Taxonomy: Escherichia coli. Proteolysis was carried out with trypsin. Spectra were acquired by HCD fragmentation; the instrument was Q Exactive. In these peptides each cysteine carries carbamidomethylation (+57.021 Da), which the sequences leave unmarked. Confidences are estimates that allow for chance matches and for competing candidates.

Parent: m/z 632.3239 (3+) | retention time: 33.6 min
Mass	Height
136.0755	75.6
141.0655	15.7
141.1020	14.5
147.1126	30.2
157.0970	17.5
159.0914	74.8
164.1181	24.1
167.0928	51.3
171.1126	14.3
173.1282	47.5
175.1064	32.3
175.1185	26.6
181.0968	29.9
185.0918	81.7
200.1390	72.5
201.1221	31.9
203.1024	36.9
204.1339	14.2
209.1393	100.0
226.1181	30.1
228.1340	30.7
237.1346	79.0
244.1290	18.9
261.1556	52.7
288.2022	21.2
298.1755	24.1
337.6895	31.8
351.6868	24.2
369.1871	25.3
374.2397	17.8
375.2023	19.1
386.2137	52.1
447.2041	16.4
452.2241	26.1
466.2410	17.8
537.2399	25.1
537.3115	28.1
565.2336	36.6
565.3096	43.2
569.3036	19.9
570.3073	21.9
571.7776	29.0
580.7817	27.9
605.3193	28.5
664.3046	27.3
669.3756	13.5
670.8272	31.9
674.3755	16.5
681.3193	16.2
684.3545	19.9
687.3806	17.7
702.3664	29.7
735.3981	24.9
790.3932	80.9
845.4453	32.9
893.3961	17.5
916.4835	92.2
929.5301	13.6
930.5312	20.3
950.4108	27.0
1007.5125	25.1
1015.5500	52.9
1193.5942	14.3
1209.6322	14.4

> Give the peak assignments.
209.1393: a2 | 237.1346: b2 | 136.0755: imm Y | 159.0914: imm W | 261.1556: y2 | 565.3096: b5 | 670.8272: b13-H2O^2 | 147.1126: y1 | 702.3664: b6 | 571.7776: b11-H2O^2 | 537.3115: a5 | 580.7817: b11^2 | 452.2241: b4 | 1007.5125: y10 | 735.3981: y6 | 351.6868: b6^2 | 684.3545: b6-H2O | 244.1290: y2-NH3 | 466.2410: int. SQLH | 374.2397: y3 | 674.3755: a6 | 1193.5942: y11

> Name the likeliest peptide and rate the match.
HVSQLHWGGGTPTYLNK
Posterior probability: 99%
Also possible: n/a

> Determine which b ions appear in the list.
b2, b4, b5, b6 and b11.

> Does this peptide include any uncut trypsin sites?
Zero.